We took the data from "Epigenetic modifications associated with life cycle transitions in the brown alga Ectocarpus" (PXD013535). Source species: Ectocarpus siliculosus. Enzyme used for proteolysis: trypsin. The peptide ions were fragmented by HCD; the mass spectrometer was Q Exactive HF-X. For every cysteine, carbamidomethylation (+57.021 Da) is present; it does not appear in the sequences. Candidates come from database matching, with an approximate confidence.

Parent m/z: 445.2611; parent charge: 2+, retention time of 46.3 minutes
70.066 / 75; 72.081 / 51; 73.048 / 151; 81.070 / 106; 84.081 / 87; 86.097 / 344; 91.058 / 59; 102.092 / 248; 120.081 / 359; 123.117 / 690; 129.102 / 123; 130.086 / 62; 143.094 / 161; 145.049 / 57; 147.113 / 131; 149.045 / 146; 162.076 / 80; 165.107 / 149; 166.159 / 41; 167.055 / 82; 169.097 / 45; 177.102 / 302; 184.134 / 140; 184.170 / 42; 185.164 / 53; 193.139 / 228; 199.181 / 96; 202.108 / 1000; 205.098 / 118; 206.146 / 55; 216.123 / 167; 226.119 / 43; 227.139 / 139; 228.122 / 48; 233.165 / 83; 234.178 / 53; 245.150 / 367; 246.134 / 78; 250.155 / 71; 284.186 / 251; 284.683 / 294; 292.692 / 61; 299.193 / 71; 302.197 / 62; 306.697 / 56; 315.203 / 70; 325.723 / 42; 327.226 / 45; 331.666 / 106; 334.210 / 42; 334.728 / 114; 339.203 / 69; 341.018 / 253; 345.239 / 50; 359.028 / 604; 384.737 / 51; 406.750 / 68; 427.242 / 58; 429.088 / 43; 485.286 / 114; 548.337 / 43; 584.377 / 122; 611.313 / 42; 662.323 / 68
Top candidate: GFTPQLVK 0.90
Modified residues: none | Calculated monoisotopic mass: 888.5069 Da | Precursor mass error: +0.8 ppm | Matched intensity: 21% | Cleavages seen: 3 of 7 | Residues the ladder does not order: G1-F2, P4-V7
Marked peaks: 147.113 -> y1; 584.377 -> y5; 292.692 -> y5^2; 205.098 -> b2; 129.102 -> y1-18; 130.086 -> y1-17; 334.210 -> y6-18^2; 177.102 -> a2; 70.066 -> immonium P; 72.081 -> immonium V; 84.081 -> immonium K-17; 86.097 -> immonium L/I; 120.081 -> immonium F